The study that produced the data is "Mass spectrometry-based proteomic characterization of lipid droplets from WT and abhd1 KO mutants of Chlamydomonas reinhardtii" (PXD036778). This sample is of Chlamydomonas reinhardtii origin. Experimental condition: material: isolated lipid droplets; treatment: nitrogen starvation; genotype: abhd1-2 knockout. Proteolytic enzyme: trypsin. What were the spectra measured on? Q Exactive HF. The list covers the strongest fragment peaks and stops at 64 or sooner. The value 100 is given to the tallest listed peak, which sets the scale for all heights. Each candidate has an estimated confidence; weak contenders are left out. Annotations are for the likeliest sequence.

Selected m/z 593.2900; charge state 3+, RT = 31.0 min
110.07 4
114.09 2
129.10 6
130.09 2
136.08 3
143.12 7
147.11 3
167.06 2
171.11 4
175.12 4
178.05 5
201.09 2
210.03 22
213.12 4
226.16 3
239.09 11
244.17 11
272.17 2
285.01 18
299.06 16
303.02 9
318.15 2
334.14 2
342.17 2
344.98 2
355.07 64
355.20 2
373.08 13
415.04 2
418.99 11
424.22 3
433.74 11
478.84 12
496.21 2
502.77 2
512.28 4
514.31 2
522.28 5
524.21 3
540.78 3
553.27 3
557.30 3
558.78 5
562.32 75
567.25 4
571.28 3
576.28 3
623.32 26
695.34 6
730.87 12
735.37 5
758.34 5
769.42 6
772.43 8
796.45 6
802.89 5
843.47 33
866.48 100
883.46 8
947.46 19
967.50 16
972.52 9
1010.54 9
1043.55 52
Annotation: y8 866.48 | int(PPQTAQ) 623.32 | y14(2+) 730.87 | y8(2+) 433.74 | y2 244.17 | a2 143.12 | y7 769.42 | y1-H2O 129.10 | y13(2+) 695.34 | imm. H 110.07 | b2 171.11 | y1 147.11 | y2-H2O 226.16 | int(PPQT) 424.22 | b3 318.15 | y1-NH3 130.09 | y3-NH3 355.20
Best candidate: GLM[Oxidation]AADEAHPPQTAQPK
How sure: probable, 90%
Modifications: oxidation on M3
Elemental formula: C75H120N22O26S
Calculated monoisotopic mass: 1776.8465 Da
Cleavages seen: 7 of 16
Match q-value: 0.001